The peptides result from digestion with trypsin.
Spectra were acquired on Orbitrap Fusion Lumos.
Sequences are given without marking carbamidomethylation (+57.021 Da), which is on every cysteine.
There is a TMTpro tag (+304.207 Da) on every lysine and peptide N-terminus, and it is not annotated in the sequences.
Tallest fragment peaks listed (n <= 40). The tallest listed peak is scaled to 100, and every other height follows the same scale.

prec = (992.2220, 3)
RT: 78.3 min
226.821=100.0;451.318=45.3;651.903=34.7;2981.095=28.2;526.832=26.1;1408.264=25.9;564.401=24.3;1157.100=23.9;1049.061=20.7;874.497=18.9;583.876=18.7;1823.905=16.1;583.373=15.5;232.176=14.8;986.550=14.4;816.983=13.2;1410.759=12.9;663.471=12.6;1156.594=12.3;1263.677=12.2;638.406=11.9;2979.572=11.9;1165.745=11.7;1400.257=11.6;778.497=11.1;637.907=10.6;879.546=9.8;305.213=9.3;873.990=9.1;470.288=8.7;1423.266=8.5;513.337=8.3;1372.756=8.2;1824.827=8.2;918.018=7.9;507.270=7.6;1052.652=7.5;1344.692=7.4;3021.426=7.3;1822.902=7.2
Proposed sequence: SDKIIHLTDDSFDTDVLK
Certainty: very high
Other candidates: none found
Formula: C114[13C]21H219N25[15N]6O42 | Calculated monoisotopic mass: 2973.6481 Da | Precursor mass error: -1.3 ppm | Explained intensity: 48% | Backbone bonds with an ion: 11 of 17 | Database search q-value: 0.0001 | Observed mass: 2973.644 Da
Peak assignments:
intact tag 305.213
y1 451.318
b3++ 470.288
b2 507.270
b4++ 526.832
y2 564.401
b5++ 583.373
b5++ iso1 583.876
b6++ 651.903
y3 663.471
y4 778.497
b10++ 873.990
b10++ iso1 874.497
y5 879.546
p-NH3+++ 986.550
b4 1052.652
b15++ 1156.594
b15++ iso1 1157.100
b5 1165.745